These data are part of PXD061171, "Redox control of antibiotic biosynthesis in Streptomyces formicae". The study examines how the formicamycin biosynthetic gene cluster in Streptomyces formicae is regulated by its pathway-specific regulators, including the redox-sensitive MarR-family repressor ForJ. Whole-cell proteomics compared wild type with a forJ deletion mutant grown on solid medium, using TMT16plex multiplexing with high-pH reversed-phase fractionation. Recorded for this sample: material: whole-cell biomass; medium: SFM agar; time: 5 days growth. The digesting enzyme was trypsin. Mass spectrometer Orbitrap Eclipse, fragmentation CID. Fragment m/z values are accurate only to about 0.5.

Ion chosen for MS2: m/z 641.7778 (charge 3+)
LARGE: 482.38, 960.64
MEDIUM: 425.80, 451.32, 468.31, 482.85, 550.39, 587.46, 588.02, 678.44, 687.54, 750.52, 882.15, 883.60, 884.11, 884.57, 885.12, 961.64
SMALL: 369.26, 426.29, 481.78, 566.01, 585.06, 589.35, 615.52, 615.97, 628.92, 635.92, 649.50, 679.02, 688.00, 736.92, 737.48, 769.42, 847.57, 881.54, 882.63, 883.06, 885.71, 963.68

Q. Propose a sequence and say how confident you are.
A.
1) [+304.2071]-K[+304.2071]LLPLTVVK[+304.2071], confident

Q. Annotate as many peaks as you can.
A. 482.38: b3++; 960.64: y6; 587.46: b5++; 550.39: y2; 961.64: y6 isotope; 687.54: b7++; 425.80: b2++; 750.52: y4; 678.44: b7-H2O++; 451.32: y1; 737.48: b1; 628.92: b6-H2O++; 963.68: b3; 736.92: b8++; 649.50: y3; 369.26: b1++

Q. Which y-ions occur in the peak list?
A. y1, y2, y3, y4 and y6.

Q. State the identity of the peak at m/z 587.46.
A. The m/z 587.46 peak is b5++, meaning the first 5 residues (KLLPL), charge 2+.

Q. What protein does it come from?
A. Fe-S oxidoreductase (KY5_2719c, A0A291Q8C2), residues 632 to 640.